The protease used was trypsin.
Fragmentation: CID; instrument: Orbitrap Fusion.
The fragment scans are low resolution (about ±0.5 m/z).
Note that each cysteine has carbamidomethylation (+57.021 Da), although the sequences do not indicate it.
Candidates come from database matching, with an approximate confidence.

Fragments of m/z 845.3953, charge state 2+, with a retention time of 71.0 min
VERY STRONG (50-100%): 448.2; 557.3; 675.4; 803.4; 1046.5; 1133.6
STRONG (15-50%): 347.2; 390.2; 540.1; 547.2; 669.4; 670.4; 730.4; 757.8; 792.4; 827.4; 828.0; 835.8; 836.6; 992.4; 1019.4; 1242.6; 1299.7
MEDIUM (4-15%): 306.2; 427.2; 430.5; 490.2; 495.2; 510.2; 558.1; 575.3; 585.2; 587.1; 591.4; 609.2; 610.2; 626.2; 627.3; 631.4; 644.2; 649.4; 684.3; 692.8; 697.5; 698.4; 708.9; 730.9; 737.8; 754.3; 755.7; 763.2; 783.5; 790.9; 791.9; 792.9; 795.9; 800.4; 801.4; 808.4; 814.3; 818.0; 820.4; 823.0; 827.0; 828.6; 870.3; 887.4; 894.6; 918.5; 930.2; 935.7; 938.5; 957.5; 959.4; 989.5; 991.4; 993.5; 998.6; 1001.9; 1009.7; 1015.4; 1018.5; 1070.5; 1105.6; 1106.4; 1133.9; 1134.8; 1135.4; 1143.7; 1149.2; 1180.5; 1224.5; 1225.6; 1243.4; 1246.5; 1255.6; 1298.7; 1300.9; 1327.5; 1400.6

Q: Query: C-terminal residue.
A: Arginine, R.

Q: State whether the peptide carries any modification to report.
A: Modifications to report: none.

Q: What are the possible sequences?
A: NTNNLSGWQQVTGDR (firm)

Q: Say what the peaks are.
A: 347.2 = y3 | 427.2 = b4-NH3 | 448.2 = y4 | 495.2 = y8(2+) | 547.2 = y5 | 557.3 = b5 | 558.1 = b5+i | 626.2 = b6-H2O | 644.2 = b6 | 675.4 = y6 | 684.3 = b7-NH3 | 737.8 = y13(2+) | 803.4 = y7 | 836.6 = parent-H2O(2+) | 870.3 = b8-NH3 | 887.4 = b8 | 989.5 = y8 | 1015.4 = b9 | 1046.5 = y9 | 1133.6 = y10 | 1225.6 = b11-NH3 | 1242.6 = b11 | 1243.4 = b11+i | 1246.5 = y11 | 1400.6 = b13

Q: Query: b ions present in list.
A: b5, b6, b8, b9, b11 and b13.

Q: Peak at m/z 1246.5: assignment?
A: The signal at m/z 1246.5 corresponds to y11, namely the last 11 residues (LSGWQQVTGDR), charge 1+.

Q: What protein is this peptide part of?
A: UMP-CMP kinase (AB1Y20_013630, A0AB34IH69), residues 177 to 191.